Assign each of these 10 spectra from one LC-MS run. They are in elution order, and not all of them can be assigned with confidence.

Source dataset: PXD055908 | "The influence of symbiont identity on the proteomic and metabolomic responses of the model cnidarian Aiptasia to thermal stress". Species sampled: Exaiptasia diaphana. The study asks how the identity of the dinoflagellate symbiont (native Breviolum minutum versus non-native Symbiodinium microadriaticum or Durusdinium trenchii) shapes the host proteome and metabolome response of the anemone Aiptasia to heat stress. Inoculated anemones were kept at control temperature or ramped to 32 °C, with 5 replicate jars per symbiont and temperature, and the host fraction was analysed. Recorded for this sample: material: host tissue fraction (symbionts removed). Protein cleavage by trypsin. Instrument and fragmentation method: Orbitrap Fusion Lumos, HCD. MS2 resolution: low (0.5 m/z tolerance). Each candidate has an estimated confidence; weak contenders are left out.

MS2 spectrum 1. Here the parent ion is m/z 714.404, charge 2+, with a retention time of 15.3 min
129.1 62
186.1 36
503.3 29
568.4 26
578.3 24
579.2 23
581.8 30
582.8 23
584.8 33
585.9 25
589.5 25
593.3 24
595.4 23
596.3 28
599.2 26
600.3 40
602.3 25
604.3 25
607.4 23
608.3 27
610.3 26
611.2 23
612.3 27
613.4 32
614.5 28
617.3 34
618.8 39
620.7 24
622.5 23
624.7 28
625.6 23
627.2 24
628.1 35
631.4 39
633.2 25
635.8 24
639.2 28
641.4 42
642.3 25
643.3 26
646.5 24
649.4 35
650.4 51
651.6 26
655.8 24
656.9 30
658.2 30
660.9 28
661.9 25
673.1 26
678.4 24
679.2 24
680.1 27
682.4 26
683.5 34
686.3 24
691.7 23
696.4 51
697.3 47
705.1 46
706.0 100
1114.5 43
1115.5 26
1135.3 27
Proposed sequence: unidentified

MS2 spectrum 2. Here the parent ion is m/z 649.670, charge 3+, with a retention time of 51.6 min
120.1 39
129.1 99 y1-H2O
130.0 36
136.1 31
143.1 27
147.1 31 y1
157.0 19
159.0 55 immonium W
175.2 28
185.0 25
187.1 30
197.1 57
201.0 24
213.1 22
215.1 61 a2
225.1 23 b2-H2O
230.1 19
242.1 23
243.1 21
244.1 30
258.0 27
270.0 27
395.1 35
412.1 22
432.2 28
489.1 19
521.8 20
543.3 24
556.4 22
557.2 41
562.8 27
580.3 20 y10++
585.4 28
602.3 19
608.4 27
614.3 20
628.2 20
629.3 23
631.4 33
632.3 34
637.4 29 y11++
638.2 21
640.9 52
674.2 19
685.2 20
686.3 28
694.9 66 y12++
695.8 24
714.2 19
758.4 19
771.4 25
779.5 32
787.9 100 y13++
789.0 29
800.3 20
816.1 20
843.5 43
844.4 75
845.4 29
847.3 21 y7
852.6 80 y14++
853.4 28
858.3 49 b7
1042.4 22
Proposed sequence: EIEWDNALKENESLKK via the M+1 peak
P(correct): 99%
Alternative assignments: none close
Theoretical neutral mass: 1944.9793 Da
Backbone bonds with an ion: 8 of 15
Protein match: Uncharacterized protein (A0A913WWE5)

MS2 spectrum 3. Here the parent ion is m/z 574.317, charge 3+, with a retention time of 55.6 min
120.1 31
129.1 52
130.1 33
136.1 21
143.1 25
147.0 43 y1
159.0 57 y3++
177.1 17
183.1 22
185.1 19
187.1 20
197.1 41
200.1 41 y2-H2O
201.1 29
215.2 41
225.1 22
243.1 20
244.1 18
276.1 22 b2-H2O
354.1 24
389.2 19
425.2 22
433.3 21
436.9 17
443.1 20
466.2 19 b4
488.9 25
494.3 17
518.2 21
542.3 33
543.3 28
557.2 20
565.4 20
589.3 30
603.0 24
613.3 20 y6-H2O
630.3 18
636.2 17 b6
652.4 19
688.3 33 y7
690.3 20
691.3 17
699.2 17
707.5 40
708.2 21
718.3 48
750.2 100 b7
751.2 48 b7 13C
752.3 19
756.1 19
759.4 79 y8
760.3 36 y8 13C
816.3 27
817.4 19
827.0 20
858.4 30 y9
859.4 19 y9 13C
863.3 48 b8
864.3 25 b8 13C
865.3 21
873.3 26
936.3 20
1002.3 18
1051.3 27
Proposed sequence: [+57.0215]-HVGDLGNIVAGADKVAK
P(correct): 55%
Alternative assignments: H[+57.0215]VGDLGNIVAGADKVAK [10%]; HVGD[+57.0215]LGNIVAGADKVAK [5%]
These differ only in where the modification sits.

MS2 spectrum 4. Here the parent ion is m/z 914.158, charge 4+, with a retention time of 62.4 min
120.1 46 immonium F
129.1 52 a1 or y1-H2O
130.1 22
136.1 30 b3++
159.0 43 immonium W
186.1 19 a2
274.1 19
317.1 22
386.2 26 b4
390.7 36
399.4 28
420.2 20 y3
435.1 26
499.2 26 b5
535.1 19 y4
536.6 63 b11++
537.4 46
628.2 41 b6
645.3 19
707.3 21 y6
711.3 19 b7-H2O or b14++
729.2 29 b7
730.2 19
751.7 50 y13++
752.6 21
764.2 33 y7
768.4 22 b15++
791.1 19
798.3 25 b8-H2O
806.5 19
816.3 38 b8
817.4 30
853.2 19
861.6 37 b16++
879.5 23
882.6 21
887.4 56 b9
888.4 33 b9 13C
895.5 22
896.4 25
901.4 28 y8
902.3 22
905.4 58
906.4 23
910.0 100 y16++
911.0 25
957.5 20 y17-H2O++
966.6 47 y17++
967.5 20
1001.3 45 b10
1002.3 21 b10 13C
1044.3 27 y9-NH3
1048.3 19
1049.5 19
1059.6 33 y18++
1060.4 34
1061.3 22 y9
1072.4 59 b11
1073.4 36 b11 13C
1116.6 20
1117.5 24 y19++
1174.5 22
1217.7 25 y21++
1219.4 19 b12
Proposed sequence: RGGDIETSANAFSNDWISTKPTQDC[+57.0215]HGGDDWSK via the M+1 peak
P(correct): 98%
Alternative assignments: none close
Theoretical neutral mass: 3651.5921 Da
Backbone bonds with an ion: 21 of 32
Protein match: Uncharacterized protein (A0A913YQI2)

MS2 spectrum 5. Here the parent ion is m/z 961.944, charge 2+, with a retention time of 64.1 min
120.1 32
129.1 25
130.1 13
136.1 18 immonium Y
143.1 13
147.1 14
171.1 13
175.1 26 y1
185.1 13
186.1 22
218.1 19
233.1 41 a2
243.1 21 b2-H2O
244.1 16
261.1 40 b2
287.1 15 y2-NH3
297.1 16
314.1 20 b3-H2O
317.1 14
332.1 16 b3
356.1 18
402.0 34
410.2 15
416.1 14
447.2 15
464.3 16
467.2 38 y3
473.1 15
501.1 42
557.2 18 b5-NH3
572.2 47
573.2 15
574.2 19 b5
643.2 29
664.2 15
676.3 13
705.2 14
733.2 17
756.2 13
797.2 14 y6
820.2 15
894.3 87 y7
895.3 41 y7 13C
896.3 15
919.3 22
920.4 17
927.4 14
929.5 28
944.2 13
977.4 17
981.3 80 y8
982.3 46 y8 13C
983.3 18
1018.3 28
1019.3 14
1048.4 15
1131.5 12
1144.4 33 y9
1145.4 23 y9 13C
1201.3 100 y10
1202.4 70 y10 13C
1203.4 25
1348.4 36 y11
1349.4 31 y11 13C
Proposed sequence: FLANQFGYSPTNDYER via the M+1 peak
P(correct): 99%
Alternative assignments: none close
Theoretical neutral mass: 1920.8642 Da
Backbone bonds with an ion: 10 of 15
Protein match: Glutathione S-transferase (A0A913WUK5)

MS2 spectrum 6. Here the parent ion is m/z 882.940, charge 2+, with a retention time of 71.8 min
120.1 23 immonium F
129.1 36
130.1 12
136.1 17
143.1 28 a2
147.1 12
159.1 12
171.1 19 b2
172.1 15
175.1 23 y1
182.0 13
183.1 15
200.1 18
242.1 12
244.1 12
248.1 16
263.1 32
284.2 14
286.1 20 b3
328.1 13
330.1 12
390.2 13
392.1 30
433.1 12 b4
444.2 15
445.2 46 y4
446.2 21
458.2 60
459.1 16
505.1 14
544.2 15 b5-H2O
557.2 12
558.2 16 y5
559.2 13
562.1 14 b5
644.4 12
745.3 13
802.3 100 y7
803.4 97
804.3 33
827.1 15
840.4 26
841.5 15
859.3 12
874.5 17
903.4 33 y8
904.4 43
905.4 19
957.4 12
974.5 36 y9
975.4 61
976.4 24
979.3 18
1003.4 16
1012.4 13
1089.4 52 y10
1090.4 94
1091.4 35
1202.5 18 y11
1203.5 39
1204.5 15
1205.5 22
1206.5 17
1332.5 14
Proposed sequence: AVDM[+15.9949]ELDATPFLGNVR via the M+1 peak
P(correct): 99%
Alternative assignments: none close
Theoretical neutral mass: 1762.8560 Da
Backbone bonds with an ion: 11 of 15
Protein match: Peroxiredoxin-5 (A0A913WR39)

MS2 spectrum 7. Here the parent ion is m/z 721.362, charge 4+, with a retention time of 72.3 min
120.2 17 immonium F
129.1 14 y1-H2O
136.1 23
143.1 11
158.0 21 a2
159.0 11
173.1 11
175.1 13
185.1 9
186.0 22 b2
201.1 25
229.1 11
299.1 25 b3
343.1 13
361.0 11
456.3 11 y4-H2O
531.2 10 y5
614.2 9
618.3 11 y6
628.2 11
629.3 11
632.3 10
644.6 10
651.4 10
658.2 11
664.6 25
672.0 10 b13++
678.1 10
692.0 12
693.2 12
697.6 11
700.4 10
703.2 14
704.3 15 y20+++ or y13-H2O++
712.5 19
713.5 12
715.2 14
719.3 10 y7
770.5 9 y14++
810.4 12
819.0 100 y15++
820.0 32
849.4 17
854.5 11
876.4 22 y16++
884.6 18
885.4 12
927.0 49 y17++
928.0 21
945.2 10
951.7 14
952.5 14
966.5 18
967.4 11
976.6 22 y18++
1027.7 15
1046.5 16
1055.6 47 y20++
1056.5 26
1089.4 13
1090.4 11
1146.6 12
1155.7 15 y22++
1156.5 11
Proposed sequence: NAILC[+57.0215]SIGTVTDPNAHHDFVTSGVLDK via the M+1 peak
P(correct): 99%
Alternative assignments: none close
Theoretical neutral mass: 2880.4076 Da
Backbone bonds with an ion: 12 of 26

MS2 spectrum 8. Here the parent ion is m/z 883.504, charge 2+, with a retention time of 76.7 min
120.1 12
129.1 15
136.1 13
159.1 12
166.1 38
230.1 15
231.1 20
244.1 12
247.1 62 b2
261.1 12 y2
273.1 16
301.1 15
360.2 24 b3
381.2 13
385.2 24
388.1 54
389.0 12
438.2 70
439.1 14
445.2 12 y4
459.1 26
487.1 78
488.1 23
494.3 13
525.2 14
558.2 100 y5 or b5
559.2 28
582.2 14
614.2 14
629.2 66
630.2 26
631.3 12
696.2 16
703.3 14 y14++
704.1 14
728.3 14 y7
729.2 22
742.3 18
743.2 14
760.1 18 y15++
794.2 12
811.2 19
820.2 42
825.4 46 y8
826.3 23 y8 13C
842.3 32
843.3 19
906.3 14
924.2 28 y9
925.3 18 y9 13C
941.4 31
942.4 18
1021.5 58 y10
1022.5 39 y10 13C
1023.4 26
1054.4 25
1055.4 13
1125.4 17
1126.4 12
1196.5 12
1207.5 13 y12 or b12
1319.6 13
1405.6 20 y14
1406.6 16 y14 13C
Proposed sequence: VM[+15.9949]LPTGEPVPAVLLANK via the M+1 peak
P(correct): 99%
Alternative assignments: none close
Theoretical neutral mass: 1763.9855 Da
Backbone bonds with an ion: 8 of 16
Protein match: Ras-related protein Rab (A0A913X8M4)

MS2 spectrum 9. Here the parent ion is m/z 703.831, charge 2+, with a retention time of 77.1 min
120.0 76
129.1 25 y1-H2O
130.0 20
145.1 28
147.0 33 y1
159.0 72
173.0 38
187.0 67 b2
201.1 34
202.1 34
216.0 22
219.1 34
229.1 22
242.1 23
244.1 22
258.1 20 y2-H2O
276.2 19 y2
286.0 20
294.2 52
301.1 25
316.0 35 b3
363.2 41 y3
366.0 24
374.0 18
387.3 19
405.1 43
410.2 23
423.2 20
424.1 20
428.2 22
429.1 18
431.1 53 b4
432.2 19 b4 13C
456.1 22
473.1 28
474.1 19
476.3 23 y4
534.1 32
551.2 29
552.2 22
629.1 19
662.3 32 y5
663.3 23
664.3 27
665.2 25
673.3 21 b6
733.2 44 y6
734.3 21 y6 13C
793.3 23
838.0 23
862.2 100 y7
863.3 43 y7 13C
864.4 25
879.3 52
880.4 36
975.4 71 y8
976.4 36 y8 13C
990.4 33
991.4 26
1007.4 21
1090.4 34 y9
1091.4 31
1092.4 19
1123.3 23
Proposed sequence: DAEDIEAWISEK via the M+1 peak
P(correct): 99%
Alternative assignments: none close
Theoretical neutral mass: 1404.6409 Da
Backbone bonds with an ion: 10 of 11
Protein match: Spectrin alpha chain (A0A913XIN2)

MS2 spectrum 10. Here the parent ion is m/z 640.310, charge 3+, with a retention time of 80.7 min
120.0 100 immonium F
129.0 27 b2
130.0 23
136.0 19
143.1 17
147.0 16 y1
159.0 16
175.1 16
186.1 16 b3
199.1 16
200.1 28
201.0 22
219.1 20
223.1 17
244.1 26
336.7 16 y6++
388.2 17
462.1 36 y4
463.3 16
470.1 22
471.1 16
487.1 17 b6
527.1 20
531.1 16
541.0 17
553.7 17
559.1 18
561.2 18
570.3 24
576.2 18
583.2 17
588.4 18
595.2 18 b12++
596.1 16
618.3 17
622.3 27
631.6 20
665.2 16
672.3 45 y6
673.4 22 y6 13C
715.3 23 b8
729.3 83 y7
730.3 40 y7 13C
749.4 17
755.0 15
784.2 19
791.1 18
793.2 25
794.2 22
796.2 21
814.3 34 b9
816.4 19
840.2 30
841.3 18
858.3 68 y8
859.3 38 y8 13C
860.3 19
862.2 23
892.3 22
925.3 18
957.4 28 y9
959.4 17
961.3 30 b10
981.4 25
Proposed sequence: GAGDGELDVFVEGPLGEEK via the M+1 peak
P(correct): 99%
Alternative assignments: none close
Theoretical neutral mass: 1916.9004 Da
Backbone bonds with an ion: 11 of 18